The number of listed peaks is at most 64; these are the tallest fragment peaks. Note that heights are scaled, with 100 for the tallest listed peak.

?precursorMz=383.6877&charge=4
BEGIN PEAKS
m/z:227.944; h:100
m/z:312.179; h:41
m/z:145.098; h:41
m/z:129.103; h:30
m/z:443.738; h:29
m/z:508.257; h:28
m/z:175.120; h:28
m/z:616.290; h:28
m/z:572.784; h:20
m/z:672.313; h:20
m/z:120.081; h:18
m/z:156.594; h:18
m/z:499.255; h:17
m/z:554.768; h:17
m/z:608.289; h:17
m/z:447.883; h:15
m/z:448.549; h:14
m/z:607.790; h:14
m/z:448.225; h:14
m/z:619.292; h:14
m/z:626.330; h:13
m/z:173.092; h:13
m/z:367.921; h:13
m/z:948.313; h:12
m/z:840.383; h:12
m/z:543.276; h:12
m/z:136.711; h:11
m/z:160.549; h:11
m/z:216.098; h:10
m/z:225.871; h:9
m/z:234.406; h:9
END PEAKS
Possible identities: {"TAQSEETRVW(diox)HR": 0.85, "something unlisted": 0.15}
Modified residues: dioxidation on W10
Chemical formula: C63H98N22O23
Precursor error: +2.7 ppm
Bonds covered: 7 of 11
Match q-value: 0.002
Stretches of unproven order: T1-A2, T7-W10
Assigned peaks: 145.098 [a(2)], 156.594 [y(2)^2], 173.092 [b(2)], 175.120 [y(1)], 216.098 [internal-QS], 312.179 [y(2)], 443.738 [y(6)^2], 499.255 [y(7)-H2O^2], 508.257 [y(7)^2], 572.784 [y(8)^2], 607.790 [y(9)-NH3^2], 608.289 [y(9)-NH3^2 isotope], 616.290 [y(9)^2]

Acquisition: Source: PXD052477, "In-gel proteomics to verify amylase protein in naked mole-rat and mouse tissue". The study covers Mus musculus and Heterocephalus glaber. Recorded for this sample: extract: in-gel tryptic digest. The digestion used trypsin. Which instrument and fragmentation? Orbitrap Exploris 480 and HCD.